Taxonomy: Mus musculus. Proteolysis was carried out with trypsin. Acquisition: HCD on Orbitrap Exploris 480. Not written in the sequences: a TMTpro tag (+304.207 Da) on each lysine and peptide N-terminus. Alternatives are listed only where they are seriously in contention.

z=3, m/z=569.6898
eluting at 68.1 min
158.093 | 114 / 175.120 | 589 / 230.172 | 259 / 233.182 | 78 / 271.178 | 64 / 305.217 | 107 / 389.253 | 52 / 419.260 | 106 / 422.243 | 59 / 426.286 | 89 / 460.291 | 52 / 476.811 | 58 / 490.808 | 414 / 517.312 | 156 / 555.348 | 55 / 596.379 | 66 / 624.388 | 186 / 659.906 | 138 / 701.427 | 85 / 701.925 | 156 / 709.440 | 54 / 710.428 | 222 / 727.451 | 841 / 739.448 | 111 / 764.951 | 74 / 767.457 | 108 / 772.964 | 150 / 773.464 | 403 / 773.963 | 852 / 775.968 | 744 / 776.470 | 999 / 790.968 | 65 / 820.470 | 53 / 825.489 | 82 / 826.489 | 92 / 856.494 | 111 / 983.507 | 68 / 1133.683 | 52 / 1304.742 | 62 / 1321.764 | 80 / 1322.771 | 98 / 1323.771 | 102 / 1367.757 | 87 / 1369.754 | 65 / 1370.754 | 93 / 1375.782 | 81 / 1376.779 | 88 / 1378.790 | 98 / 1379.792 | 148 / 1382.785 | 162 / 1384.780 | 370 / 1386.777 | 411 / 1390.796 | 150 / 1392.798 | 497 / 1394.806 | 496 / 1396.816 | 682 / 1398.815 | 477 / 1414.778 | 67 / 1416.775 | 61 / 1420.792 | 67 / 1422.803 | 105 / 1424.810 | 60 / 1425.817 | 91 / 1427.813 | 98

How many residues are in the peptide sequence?
Residues: 10.

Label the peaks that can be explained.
{"175.120": "y1 +R", "389.253": "y3 +TI", "460.291": "y4 +A", "517.312": "y5 +G", "727.451": "y7 +PL", "856.494": "y8 +E", "419.260": "b1 +N", "426.286": "b2(2+) +K", "490.808": "b3(2+) +E", "624.388": "b6(2+) +PLG", "659.906": "b7(2+) +A", "710.428": "b8(2+) +T", "158.093": "y1-NH3", "271.178": "y2-NH3", "709.440": "y7-H2O", "701.427": "b8-H2O(2+)", "305.217": "cleaved tag"}

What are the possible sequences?
NKEPLGATIR (confidence 99%)